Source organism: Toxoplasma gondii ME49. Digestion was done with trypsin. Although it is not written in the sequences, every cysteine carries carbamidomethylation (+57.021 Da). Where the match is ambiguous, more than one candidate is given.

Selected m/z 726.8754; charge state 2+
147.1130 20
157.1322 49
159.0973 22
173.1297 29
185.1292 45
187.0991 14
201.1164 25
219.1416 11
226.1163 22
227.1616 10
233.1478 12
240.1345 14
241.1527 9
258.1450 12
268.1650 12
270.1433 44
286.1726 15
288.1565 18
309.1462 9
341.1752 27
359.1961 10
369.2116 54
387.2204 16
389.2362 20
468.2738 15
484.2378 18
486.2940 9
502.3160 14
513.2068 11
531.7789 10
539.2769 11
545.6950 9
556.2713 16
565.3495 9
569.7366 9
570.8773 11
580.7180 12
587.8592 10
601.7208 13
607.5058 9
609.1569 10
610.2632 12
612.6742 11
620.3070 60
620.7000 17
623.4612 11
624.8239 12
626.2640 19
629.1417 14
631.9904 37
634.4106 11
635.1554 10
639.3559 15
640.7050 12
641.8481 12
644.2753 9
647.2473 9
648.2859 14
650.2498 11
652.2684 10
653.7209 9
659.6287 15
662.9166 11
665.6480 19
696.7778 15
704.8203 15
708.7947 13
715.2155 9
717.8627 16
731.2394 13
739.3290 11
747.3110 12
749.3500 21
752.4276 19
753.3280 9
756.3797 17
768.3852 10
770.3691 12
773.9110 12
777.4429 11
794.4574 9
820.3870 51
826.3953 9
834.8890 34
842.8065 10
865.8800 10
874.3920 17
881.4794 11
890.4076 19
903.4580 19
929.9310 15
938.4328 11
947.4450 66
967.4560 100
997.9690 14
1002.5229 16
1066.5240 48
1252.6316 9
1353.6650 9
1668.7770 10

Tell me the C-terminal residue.
The residue is lysine (K).

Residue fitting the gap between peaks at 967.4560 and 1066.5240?
The match is valine (V): gap 99.0680, residue mass 99.0684.

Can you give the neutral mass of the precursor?
1451.736 Da, which is the difference m/z − 1.00728 multiplied by 2.

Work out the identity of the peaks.
y1 +K at 147.1130 | y6 at 620.3070 | y7 +E at 749.3500 | y8 +A at 820.3870 | y9 +F at 967.4560 | y10 +V at 1066.5240 | y12 +SV at 1252.6316 | b3 +SLS at 288.1565 | b4 +V at 387.2204 | b5 +V at 486.2940 | y9-CH4SO at 903.4580 | y10-CH4SO at 1002.5229 | b3-H2O at 270.1433 | b4-H2O at 369.2116 | a2 at 173.1297 | p-H2O²⁺ at 717.8627

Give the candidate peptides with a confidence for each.
SLSVVFAEPSAAM(+15.99)K
Estimated confidence: high

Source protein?
RNA recognition motif-containing protein (TGME49_291950, S8GI31), residues 533 to 546.

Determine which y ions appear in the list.
y1, y6, y7, y8, y9, y10 and y12.

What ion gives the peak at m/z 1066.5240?
The peak at m/z 1066.5240 belongs to y10, i.e. the last 10 residues (VFAEPSAAMK), charge 1+.

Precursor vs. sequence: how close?
Referenced to the computed m/z of 726.8738, the error is +2.2 ppm.